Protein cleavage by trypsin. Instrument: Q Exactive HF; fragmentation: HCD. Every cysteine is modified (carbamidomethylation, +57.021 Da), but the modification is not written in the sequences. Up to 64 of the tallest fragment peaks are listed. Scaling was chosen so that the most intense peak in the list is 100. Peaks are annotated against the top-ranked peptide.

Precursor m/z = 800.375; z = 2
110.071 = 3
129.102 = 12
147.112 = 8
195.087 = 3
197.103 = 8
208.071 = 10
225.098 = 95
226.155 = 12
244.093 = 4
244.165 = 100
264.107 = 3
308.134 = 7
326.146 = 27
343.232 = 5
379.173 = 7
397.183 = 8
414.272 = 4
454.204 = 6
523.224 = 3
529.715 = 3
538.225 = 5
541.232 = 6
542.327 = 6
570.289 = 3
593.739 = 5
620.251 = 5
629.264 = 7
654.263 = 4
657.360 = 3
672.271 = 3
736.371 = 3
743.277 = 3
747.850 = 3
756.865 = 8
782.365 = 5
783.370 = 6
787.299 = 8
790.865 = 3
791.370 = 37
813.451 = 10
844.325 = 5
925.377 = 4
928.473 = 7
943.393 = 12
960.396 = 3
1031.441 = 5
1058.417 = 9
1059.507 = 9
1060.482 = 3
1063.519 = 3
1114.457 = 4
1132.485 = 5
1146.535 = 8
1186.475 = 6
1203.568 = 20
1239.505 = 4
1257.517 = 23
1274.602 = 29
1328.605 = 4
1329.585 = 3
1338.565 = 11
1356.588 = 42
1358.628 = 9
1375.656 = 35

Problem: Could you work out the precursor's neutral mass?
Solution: 1598.735 Da, obtained as 2 × (m/z − 1.00728).

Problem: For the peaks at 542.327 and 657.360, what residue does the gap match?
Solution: Here the gap is 115.033, a match for aspartate (D) with its residue mass of 115.027.

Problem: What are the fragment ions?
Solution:
y_2	244.165
b_2	225.098
b_14	1356.588
precursor-H2O(2+)	791.370
y_14	1375.656
y_13	1274.602
b_3	326.146
b_13	1257.517
y_12	1203.568
y_2-H2O	226.155
y_1-H2O	129.102
b_10	943.393
b_14-H2O	1338.565
y_8	813.451
y_10	1059.507
b_11	1058.417
y_14-NH3	1358.628
b_4	397.183
b_8	787.299
a_2	197.103
y_11	1146.535
y_15(2+)	756.865
y_1	147.112
b_13(2+)	629.264
y_9	928.473
b_3-H2O	308.134
b_4-H2O	379.173
b_6	541.232
b_12	1186.475
y_5	542.327
b_5	454.204
b_13-H2O(2+)	620.251
b_9	844.325
b_12(2+)	593.739
y_3	343.232
b_13-H2O	1239.505
int DQ	244.093
b_7-H2O	654.263
b_10-H2O	925.377
y_4	414.272
b_7	672.271
b_6-H2O	523.224
y_6	657.360
imm H	110.071
b_11(2+)	529.715
y_15-H2O(2+)	747.850

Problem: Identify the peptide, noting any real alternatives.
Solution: SHTAGSMDGVDQAVPK
Est. probability: 0.99

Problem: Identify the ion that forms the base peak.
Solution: The peak at m/z 244.165 comes from y_2, that is, the last 2 residues (PK), charge 1+.